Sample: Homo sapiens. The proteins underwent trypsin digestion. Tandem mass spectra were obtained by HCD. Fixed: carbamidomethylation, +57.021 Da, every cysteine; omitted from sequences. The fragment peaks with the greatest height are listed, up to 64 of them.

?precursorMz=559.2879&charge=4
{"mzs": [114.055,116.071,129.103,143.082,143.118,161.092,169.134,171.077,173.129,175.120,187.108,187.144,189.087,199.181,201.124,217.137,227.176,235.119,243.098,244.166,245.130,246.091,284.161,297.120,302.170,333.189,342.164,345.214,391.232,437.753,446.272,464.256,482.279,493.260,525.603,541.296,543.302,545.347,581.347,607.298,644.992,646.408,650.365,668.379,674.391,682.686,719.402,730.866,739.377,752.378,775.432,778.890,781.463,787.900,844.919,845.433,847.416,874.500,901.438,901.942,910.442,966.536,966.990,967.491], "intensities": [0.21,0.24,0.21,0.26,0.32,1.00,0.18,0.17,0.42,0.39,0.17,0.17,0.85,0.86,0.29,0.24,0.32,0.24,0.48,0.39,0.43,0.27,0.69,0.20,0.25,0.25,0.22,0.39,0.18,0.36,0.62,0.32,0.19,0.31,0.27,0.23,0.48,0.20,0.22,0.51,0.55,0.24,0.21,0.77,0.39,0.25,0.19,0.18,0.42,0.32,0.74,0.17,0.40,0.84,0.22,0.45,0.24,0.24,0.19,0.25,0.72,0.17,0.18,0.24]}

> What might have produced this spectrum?
1) TSLIMNPHASTN[+0.9840]GQLSVHTPK | 0.98

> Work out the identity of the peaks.
244.166 -> y2 +PK, 345.214 -> y3 +T, 482.279 -> y4 +H, 581.347 -> y5 +V, 668.379 -> y6 +S, 781.463 -> y7 +L, 391.232 -> y7^2, 966.536 -> y9 +GQ, 739.377 -> y14^2, 493.260 -> y14^3, 787.900 -> y15^2 +P, 525.603 -> y15^3, 844.919 -> y16^2 +N, 910.442 -> y17^2 +M, 607.298 -> y17^3, 966.990 -> y18^2 +I, 644.992 -> y18^3, 682.686 -> y19^3 +L, 189.087 -> b2 +TS, 302.170 -> b3 +L, 129.103 -> y1-18, 464.256 -> y4-18, 650.365 -> y6-18, 730.866 -> y14-17^2, 778.890 -> y15-18^2, 901.438 -> y17-18^2, 901.942 -> y17-17^2, 171.077 -> b2-18, 284.161 -> b3-18, 161.092 -> a2, 173.129 -> int. SL-28, 187.108 -> int. SV, 199.181 -> int. LI-28, 201.124 -> int. SL, 217.137 -> int. IM-28, 227.176 -> int. LI, 235.119 -> int. PH, 245.130 -> int. IM, 246.091 -> int. MN, 967.491 -> y18^2 iso1

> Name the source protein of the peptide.
Forkhead box protein P1 (FOXP1, Q9H334), residues 267 to 287.

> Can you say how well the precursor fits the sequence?
The deviation from the calculated m/z of 559.2863 is +2.9 ppm.

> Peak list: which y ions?
y2, y3, y4, y5, y6, y7, y9, y14, y15, y16, y17, y18 and y19.

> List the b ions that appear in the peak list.
b2 and b3.